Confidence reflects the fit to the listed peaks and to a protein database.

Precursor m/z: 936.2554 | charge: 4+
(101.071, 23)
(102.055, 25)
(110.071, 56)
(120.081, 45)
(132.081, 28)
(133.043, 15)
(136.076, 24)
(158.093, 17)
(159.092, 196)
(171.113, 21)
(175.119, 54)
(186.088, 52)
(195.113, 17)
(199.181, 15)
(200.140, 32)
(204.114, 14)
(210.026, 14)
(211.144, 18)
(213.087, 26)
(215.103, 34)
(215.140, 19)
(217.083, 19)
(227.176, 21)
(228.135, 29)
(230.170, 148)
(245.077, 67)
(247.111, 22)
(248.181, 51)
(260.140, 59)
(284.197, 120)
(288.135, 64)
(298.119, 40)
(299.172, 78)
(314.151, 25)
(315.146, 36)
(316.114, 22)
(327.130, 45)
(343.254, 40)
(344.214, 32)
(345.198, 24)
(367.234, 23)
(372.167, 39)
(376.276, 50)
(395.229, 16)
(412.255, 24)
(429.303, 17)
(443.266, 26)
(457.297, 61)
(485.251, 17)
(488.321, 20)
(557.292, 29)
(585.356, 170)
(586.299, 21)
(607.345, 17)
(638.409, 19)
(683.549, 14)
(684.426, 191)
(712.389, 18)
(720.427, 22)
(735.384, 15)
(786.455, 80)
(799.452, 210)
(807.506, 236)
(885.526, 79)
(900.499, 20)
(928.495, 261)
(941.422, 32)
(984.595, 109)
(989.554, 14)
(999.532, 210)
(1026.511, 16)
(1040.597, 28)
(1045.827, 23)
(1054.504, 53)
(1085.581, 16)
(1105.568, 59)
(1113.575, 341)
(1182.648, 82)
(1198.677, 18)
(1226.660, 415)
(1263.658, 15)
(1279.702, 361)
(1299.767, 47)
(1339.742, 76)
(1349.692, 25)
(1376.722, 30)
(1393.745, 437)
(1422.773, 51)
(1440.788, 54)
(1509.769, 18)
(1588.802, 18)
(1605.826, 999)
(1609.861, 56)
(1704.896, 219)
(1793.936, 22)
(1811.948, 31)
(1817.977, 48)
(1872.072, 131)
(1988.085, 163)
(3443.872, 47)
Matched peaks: [(1605.826, "y12+"), (1393.745, "y10+"), (1226.660, "b9+"), (1279.702, "y9+"), (1113.575, "b8+"), (928.495, "b6+"), (807.506, "y5+"), (1704.896, "y13+"), (999.532, "b7+"), (799.452, "b5+"), (159.092, "imm(W)"), (684.426, "b4+"), (585.356, "b3+"), (1988.085, "y16+"), (230.170, "cleaved tag"), (284.197, "internal GLI"), (1182.648, "y8+"), (299.172, "internal ANL"), (1339.742, "b10+"), (245.077, "internal DE"), (288.135, "internal TW"), (457.297, "b2+"), (260.140, "internal TW-CO"), (1440.788, "b11+"), (175.119, "y1+"), (186.088, "internal AN"), (1422.773, "b11-H2O+"), (1817.977, "y14+"), (327.130, "internal PDN"), (120.081, "imm(F)"), (372.167, "internal WQG"), (315.146, "internal WQ"), (215.103, "internal VD"), (344.214, "b1+"), (200.140, "internal QV-CO"), (1811.948, "b14+"), (1376.722, "y10-NH3+"), (228.135, "internal QV"), (213.087, "internal PD"), (102.055, "imm(E)"), (136.076, "imm(Y)"), (412.255, "internal ANLL"), (101.071, "imm(Q)"), (1793.936, "b14-H2O+"), (316.114, "internal DEA"), (227.176, "internal LL"), (171.113, "internal GL"), (900.499, "a6+"), (217.083, "internal DE-CO"), (215.140, "internal LT"), (1588.802, "y12-NH3+"), (158.093, "y1-NH3+"), (485.251, "internal WQGL"), (195.113, "internal PP"), (429.303, "a2+"), (1085.581, "a8+"), (199.181, "internal LL-CO")]
Leading candidate: (tmt)-NIQVDEANLLTWQGLIVPDNPPYDK(tmt)GAFR [0.99]
Modifications: a TMT 6/10/11-plex tag on the N-terminus and a TMT 6/10/11-plex tag on K25
Theoretical neutral mass: 3740.9932 Da
Error: -0.2 ppm
Share of listed intensity explained: 81%
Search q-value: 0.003
Protein match: Ubiquitin-conjugating enzyme E2 L3 (UBE2L3, P68036)
Position in protein: 24-52
Order taken from the database: W12-Q13, P18-D19, P22-D24, K25-F28

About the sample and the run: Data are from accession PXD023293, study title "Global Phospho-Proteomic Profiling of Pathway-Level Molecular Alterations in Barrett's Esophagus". In terms of species, the sample is from Homo sapiens. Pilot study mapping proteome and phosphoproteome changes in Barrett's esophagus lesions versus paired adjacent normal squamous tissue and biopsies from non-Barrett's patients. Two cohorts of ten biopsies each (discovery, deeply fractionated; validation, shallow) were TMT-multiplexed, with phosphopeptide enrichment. Sample conditions: material: esophageal biopsy; multiplexed: Barrett's esophagus, paired adjacent normal and non-Barrett's control biopsies. For digestion, trypsin was used. Spectra from Q Exactive HF-X. Fragment m/z values are singly charged equivalents where a charge could be assigned, and as recorded otherwise.